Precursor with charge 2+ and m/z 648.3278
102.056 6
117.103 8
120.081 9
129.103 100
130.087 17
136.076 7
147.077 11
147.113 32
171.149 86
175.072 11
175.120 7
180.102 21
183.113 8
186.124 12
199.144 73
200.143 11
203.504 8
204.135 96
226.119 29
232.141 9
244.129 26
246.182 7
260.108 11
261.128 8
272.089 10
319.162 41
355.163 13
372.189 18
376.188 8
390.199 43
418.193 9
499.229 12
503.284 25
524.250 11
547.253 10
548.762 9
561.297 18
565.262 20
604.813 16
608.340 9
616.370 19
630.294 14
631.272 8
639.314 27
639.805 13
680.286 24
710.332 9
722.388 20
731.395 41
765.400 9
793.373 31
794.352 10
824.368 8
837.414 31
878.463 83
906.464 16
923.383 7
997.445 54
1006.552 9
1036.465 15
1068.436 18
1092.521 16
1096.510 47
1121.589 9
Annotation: 147.113 [y1 +K], 204.135 [y2 +G], 319.162 [y3 +D], 390.199 [y4 +A], 503.284 [y5 +I], 616.370 [y6 +I], 731.395 [y7 +D], 878.463 [y8 +F], 1006.552 [y9 +K], 1121.589 [y10 +D], 561.297 [y10++], 604.813 [y11++ +S], 175.072 [b2 +SS], 418.193 [b4 +DK], 565.262 [b5 +F], 680.286 [b6 +D], 793.373 [b7 +I], 906.464 [b8 +I], 1092.521 [b10 +AD], 129.103 [y1-H2O], 130.087 [y1-NH3], 186.124 [y2-H2O], 372.189 [y4-H2O], 272.089 [b3-H2O], 547.253 [b5-H2O], 147.077 [a2], 244.129 [internal DK], 376.188 [internal FDI], 120.081 [F immonium]
Peptide: SSDKFDIIADGK
How sure: 0.99
Modifications: none
Molecular formula: C56H90N14O21
Calculated monoisotopic mass: 1294.6405 Da
Error: +0.4 ppm
Matched intensity: 55%
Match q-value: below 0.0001
Taxon: Homo sapiens
Residues whose order the peaks leave open: none

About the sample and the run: Taxonomy: Homo sapiens. Experimental condition: run type: pooled QC; method: Q Exactive HF-X, label-free data-dependent acquisition, unfractionated. The protease here was trypsin. Fragmented using HCD.